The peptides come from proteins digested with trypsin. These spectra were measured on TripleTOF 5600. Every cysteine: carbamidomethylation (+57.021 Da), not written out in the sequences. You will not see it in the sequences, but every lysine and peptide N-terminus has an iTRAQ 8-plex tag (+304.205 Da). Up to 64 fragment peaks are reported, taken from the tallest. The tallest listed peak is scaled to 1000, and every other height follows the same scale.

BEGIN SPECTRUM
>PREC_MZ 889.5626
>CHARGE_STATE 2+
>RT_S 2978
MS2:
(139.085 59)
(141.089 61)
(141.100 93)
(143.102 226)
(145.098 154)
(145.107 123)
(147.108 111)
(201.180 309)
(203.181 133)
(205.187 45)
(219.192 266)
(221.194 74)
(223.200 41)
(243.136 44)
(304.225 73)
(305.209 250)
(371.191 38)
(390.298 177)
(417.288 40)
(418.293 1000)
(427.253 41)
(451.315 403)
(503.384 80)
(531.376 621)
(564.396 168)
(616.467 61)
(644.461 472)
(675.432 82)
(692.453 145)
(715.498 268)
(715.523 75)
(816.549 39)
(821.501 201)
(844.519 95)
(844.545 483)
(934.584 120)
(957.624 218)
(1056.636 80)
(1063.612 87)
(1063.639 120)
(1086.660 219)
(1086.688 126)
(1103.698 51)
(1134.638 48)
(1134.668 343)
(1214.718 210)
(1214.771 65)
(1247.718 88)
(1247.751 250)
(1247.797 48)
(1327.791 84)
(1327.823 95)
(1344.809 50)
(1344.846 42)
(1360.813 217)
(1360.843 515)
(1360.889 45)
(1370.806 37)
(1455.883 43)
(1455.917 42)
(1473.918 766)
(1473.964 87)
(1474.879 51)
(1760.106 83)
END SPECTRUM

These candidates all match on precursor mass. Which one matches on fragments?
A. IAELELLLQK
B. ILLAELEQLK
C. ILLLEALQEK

B; ILLAELEQLK. Series b and y, matched ions: 6 for A, 18 for B and 10 for C.

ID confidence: very strong
Matched peaks: 451.315 y1 | 564.396 y2 | 692.453 y3 | 821.501 y4 | 934.584 y5 | 1063.639 y6 | 1134.668 y7 | 1247.751 y8 | 1360.843 y9 | 418.293 b1 | 531.376 b2 | 644.461 b3 | 715.498 b4 | 844.545 b5 | 957.624 b6 | 1086.660 b7 | 1214.718 b8 | 1327.823 b9 | 675.432 y3-NH3 | 390.298 a1 | 503.384 a2 | 616.467 a3 | 816.549 a5 | 371.191 internal LEQ | 427.253 internal LLAE | 305.209 cleaved tag